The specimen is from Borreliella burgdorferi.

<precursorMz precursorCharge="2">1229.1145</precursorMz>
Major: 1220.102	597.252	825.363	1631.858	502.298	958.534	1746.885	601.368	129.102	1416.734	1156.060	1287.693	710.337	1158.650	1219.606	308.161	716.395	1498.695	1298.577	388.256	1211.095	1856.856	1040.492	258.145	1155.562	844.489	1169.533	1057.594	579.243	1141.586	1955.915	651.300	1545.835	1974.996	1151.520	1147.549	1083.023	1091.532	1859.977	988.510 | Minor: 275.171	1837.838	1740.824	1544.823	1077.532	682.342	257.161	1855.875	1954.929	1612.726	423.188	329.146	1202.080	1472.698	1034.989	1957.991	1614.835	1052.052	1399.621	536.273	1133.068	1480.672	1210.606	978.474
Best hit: none found